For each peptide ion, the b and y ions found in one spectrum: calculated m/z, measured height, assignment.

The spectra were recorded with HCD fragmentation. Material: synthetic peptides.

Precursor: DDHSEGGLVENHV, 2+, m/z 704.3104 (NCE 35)
255.145 = 100 "y2"; 368.120 = 99 "b3"; 369.188 = 38 "y3"; 406.164 = 2 "b8 2+"; 455.152 = 40 "b4"; 498.231 = 27 "y4"; 584.195 = 21 "b5"; 589.283 = 11 "y11 2+"; 597.299 = 13 "y5"; 641.216 = 11 "b6";
645.771 = 8 "b12 2+"; 646.797 = 3 "y12 2+"; 698.238 = 36 "b7"; 710.383 = 4 "y6"; 767.405 = 7 "y7"; 811.322 = 42 "b8"; 824.426 = 22 "y8"; 910.390 = 25 "b9"; 953.469 = 10 "y9"; 1039.433 = 15 "b10";
1040.501 = 26 "y10"; 1153.476 = 19 "b11"

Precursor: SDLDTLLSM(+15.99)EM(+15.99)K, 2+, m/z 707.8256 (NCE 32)
147.113 = 15 "y1"; 203.066 = 56 "b2"; 294.148 = 22 "y2"; 316.150 = 31 "b3"; 423.191 = 13 "y3"; 431.177 = 28 "b4"; 532.225 = 29 "b5"; 570.226 = 20 "y4"; 645.309 = 15 "b6"; 657.258 = 100 "y5";
758.393 = 4 "b7"; 770.342 = 85 "y6"; 845.425 = 3 "b8"; 883.426 = 33 "y7"; 984.474 = 28 "y8"; 1099.501 = 29 "y9"; 1212.585 = 4 "y10"

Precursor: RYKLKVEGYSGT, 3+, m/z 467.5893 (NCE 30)
120.066 = 100 "y1"; 177.087 = 35 "y2"; 264.119 = 3 "y3"; 281.179 = 4 "b4 2+"; 320.172 = 5 "b2"; 345.227 = 39 "b5 2+"; 394.761 = 22 "b6 2+"; 448.267 = 16 "b3"; 459.282 = 19 "b7 2+"; 487.793 = 22 "b8 2+";
561.351 = 20 "b4"; 569.324 = 91 "b9 2+"; 612.840 = 84 "b10 2+"; 641.351 = 77 "b11 2+"; 689.446 = 13 "b5"; 788.514 = 5 "b6"; 917.557 = 4 "b7"; 974.578 = 4 "b8"

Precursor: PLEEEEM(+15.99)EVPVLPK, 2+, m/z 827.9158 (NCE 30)
147.113 = 16 "y1"; 211.144 = 28 "b2"; 244.166 = 100 "y2"; 340.187 = 19 "b3"; 357.250 = 22 "y3"; 469.229 = 19 "b4"; 553.371 = 65 "y5"; 598.272 = 13 "b5"; 652.439 = 9 "y6"; 727.314 = 11 "b6";
781.482 = 7 "y7"; 874.350 = 8 "b7"; 928.517 = 9 "y8"; 1003.392 = 24 "b8"; 1057.560 = 9 "y9"; 1102.461 = 38 "b9"; 1186.602 = 8 "y10"; 1199.514 = 3 "b10"; 1298.582 = 8 "b11"; 1315.645 = 6 "y11";
1411.666 = 3 "b12"; 1444.688 = 13 "y12"

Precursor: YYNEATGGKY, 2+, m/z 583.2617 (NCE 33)
182.081 = 8 "y1"; 310.176 = 16 "y2"; 327.134 = 24 "b2"; 367.198 = 10 "y3"; 424.219 = 30 "y4"; 441.177 = 11 "b3"; 525.267 = 39 "y5"; 570.219 = 4 "b4"; 596.304 = 40 "y6"; 725.346 = 23 "y7";
839.389 = 100 "y8"; 984.442 = 3 "b9"; 1002.453 = 30 "y9"

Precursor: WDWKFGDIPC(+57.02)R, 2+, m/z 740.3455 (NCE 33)
175.119 = 12 "y1"; 302.114 = 22 "b2"; 335.150 = 1 "y2"; 432.202 = 29 "y3"; 488.193 = 9 "b3"; 496.753 = 17 "y8 2+"; 545.286 = 56 "y4"; 573.274 = 1 "b9 2+"; 589.792 = 22 "y9 2+"; 616.288 = 3 "b4";
647.306 = 6 "y10 2+"; 660.313 = 8 "y5"; 717.335 = 51 "y6"; 763.356 = 7 "b5"; 864.403 = 100 "y7"; 935.405 = 4 "b7"; 992.498 = 28 "y8"; 1048.489 = 2 "b8"; 1178.578 = 9 "y9"; 1293.604 = 5 "y10"

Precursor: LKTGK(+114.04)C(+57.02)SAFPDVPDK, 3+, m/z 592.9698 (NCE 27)
147.113 = 7 "y1"; 242.186 = 16 "b2"; 262.140 = 3 "y2"; 335.674 = 37 "y6 2+"; 343.234 = 2 "b3"; 359.193 = 43 "y3"; 400.255 = 1 "b4"; 401.716 = 2 "b6 2+"; 409.208 = 13 "y7 2+"; 445.232 = 2 "b7 2+";
458.261 = 19 "y4"; 480.750 = 11 "b8 2+"; 554.284 = 17 "b9 2+"; 573.288 = 8 "y5"; 602.811 = 2 "b10 2+"; 642.393 = 3 "b5"; 660.324 = 3 "b11 2+"; 670.341 = 100 "y6"; 689.327 = 4 "y11 2+"; 709.858 = 3 "b12 2+";
768.362 = 17 "y13 2+"; 802.424 = 2 "b6"; 815.898 = 2 "b14 2+"; 817.409 = 29 "y7"; 832.409 = 8 "y14 2+"; 888.446 = 9 "y8"; 889.456 = 5 "b7"; 960.493 = 17 "b8"; 975.478 = 8 "y9"; 1107.562 = 14 "b9";
1135.509 = 4 "y10"

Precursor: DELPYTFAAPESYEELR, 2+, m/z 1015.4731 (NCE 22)
175.119 = 2 "y1"; 245.077 = 10 "b2"; 288.203 = 1 "y2"; 358.161 = 6 "b3"; 417.246 = 1 "y3"; 455.214 = 3 "b4"; 546.288 = 1 "y4"; 618.277 = 3 "b5"; 709.352 = 1 "y5"; 719.325 = 7 "b6";
796.384 = 2 "y6"; 836.896 = 100 "y14 2+"; 866.393 = 7 "b7"; 893.438 = 12 "y15 2+"; 937.430 = 10 "b8"; 1008.467 = 17 "b9"; 1022.479 = 48 "y8"; 1093.516 = 21 "y9"; 1164.553 = 17 "y10"; 1311.622 = 11 "y11";
1412.669 = 6 "y12"; 1575.733 = 2 "y13"; 1672.785 = 6 "y14"

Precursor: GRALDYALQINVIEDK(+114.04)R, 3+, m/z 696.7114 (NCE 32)
175.119 = 15 "y1"; 374.193 = 10 "b7 2+"; 417.257 = 53 "y2"; 430.735 = 11 "b8 2+"; 494.764 = 6 "b9 2+"; 513.278 = 20 "b5"; 532.284 = 15 "y3"; 551.306 = 4 "b10 2+"; 657.862 = 3 "b12 2+"; 661.326 = 34 "y4";
676.341 = 15 "b6"; 747.378 = 73 "b7"; 774.410 = 63 "y5"; 860.462 = 33 "b8"; 873.479 = 20 "y6"; 987.522 = 36 "y7"; 988.521 = 100 "b9"; 1100.606 = 10 "y8"; 1101.605 = 25 "b10"; 1215.648 = 3 "b11"

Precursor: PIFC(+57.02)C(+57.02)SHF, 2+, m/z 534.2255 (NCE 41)
166.086 = 5 "y1"; 211.144 = 41 "b2"; 303.145 = 100 "y2"; 358.213 = 6 "b3"; 390.177 = 26 "y3"; 518.243 = 4 "b4"; 550.208 = 24 "y4"; 710.238 = 30 "y5"; 857.307 = 24 "y6"

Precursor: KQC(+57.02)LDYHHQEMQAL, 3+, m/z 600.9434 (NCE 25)
132.102 = 37 "y1"; 203.139 = 38 "y2"; 331.198 = 3 "y3"; 497.232 = 3 "y8 2+"; 541.745 = 2 "b8 2+"; 578.764 = 4 "y9 2+"; 605.775 = 6 "b9 2+"; 645.302 = 9 "b5"; 670.296 = 25 "b10 2+"; 735.816 = 50 "b11 2+";
799.846 = 100 "b12 2+"; 835.364 = 70 "b13 2+"; 836.864 = 2 "y13 2+"; 945.425 = 2 "b7"; 1082.484 = 1 "b8"